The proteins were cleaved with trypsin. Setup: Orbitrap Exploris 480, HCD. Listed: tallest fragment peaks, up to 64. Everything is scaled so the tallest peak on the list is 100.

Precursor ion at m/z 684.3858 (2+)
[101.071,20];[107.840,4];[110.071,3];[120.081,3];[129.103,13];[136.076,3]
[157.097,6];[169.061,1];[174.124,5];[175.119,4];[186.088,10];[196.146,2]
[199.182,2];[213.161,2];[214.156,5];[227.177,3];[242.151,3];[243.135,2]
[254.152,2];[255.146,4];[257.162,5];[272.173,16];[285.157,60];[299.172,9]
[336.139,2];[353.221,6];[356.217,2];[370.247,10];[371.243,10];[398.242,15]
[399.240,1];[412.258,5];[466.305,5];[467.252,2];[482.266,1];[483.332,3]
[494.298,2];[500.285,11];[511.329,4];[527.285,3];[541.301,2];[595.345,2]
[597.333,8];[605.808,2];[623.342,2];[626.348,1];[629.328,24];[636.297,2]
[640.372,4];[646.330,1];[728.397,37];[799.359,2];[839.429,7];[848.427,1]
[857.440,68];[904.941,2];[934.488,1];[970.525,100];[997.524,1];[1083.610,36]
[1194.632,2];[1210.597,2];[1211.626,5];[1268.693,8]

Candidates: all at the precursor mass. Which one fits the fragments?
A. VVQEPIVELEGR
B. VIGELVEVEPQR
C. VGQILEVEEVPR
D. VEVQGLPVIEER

Answer: C

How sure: 0.99
Explained peaks: y1 175.119 | y2 272.173 | y3 371.243 | y4 500.285 | y5 629.328 | y6 728.397 | y7 857.440 | y8 970.525 | y9 1083.610 | y11 1268.693 | b2 157.097 | b3 285.157 | b4 398.242 | b5 511.329 | b6 640.372 | b9 997.524 | y2-NH3 255.146 | y7-H2O 839.429 | y10-NH3 1194.632 | y10-H2O++ 597.333 | b5-NH3 494.298 | b6-NH3 623.342 | a2 129.103 | a3 257.162 | a4 370.247 | a5 483.332 | internal GQ 186.088 | internal IL-CO 199.182 | internal QI-CO 214.156 | internal IL 227.177 | internal QI 242.151 | internal LE 243.135 | internal GQI 299.172 | internal ILE 356.217 | internal GQIL 412.258 | imm. Q 101.071